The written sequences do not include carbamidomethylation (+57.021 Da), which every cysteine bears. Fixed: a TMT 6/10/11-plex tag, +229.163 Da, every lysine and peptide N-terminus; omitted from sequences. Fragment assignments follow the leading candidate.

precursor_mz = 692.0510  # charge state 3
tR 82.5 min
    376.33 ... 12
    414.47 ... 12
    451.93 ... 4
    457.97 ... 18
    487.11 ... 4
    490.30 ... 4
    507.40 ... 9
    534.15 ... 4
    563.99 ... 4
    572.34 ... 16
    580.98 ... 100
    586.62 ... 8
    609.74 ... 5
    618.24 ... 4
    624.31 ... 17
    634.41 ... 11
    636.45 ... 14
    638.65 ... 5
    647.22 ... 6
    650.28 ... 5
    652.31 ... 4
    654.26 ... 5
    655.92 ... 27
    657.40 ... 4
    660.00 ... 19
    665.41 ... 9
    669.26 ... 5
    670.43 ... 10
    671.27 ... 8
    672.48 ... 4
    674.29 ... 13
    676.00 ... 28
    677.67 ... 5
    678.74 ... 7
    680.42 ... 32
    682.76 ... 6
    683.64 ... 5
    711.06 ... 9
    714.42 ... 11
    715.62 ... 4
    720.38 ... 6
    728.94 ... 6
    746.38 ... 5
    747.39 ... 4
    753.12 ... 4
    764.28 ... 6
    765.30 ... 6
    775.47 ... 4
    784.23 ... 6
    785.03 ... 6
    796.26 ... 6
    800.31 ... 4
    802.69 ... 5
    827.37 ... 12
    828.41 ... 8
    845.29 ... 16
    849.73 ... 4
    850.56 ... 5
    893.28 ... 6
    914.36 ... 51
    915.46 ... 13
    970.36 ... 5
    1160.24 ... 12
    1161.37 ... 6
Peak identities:
376.33: y1
414.47: b6++
457.97: b7++
490.30: y2-NH3
507.40: y2
580.98: y8++
586.62: b4
624.31: y9++
636.45: y3
655.92: b11++
680.42: y10++
711.06: b12-H2O++
714.42: b5
715.62: b5 M+1
746.38: y4-H2O
764.28: y4
827.37: b6
828.41: b6 M+1
914.36: b7
915.46: b7 M+1
Candidates, best first:
1. LSGVQLSPGNQQEMK (confidence 0.99)
Modifications: only the fixed ones
Monoisotopic mass: 2073.1294 Da
Mass error: +0.8 ppm
Source protein: Dixin (DIXDC1, Q155Q3)
Position in protein: 68-82
Organism: Homo sapiens
Residues the ladder does not order: L1-V4, P8-Q11

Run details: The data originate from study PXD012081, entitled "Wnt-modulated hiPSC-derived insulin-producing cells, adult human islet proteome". Biological source: Homo sapiens. Recorded for this sample: run type: fraction series; material: hiPSC-derived pancreatic endocrine cells and adult pancreatic islets (mixed in TMT pool); extract: basic pH reversed-phase peptide fraction. Peptides were produced with trypsin as the protease. The instrument was Orbitrap Fusion, and the fragmentation method was CID. Fragment tolerance: 0.5 m/z.